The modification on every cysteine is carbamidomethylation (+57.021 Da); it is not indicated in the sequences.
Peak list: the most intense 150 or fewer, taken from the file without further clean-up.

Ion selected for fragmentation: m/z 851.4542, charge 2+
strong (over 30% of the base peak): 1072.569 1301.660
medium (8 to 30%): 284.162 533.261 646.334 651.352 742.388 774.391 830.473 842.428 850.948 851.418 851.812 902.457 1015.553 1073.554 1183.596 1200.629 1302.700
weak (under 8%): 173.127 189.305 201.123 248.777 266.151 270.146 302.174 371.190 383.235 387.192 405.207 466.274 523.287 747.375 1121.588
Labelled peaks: 405.207 -> y3 +EEK, 533.261 -> y4 +Q, 646.334 -> y5 +L, 774.391 -> y6 +Q, 902.457 -> y7 +Q, 1015.553 -> y8 +L, 1072.569 -> y9 +G, 1200.629 -> y10 +Q, 1301.660 -> y11 +T, 651.352 -> y11++, 201.123 -> b2 +LS, 302.174 -> b3 +T, 387.192 -> y3-H2O, 1183.596 -> y10-NH3, 742.388 -> y13-H2O++, 284.162 -> b3-H2O, 383.235 -> b4-H2O, 173.127 -> a2
Top candidate: LSTVTQGLQQLQEEK [99%]
Calculated mass: 1700.8945 Da | Precursor mass error: -0.4 ppm | Precursor neutral mass: 1700.894 Da | Order not shown by the fragments: L1-S2, E13-K15

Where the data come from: This sample is of Drosophila melanogaster origin. The sample: strain: S2 cells; material: nuclear extract; extract: immunoprecipitation eluate. Proteolysis: trypsin. Data acquired on Orbitrap Fusion Lumos.